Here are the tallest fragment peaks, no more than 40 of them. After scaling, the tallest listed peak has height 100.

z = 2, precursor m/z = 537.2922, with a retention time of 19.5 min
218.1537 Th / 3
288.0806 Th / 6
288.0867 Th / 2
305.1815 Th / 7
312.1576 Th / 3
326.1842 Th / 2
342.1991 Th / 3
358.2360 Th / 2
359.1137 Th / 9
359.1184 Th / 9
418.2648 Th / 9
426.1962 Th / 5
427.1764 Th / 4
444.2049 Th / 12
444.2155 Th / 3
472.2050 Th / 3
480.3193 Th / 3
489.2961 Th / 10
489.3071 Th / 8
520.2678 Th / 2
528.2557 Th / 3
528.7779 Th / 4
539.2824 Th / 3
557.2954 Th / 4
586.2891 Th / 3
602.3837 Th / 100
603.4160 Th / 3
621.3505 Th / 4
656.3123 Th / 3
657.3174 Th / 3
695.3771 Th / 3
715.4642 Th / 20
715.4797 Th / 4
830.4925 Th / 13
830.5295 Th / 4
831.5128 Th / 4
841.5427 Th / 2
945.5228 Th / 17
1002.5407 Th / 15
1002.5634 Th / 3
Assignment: AGDDILALSAK (almost certain)
Elemental formula: C46H80N12O17 | Monoisotopic mass: 1072.5764 Da | Mass error: -6.1 ppm | Explained intensity: 73% | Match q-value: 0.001
Peaks accounted for:
y2 218.1537
internal-GDD 288.0806
y3 305.1815
internal-DIL 342.1991
y7^2+ 358.2360
b4 359.1184
y4 418.2648
a5 444.2049
b5 472.2050
y5 489.3071
prec-17^2+ 528.7779
y6 602.3837
b7 656.3123
y7 715.4642
y8 830.4925
y9 945.5228
y10 1002.5407

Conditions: Biological source: Caulobacter vibrioides. Sample conditions: material: whole cells (total protein fraction). The enzyme used for digestion was trypsin. Recorded on timsTOF Pro.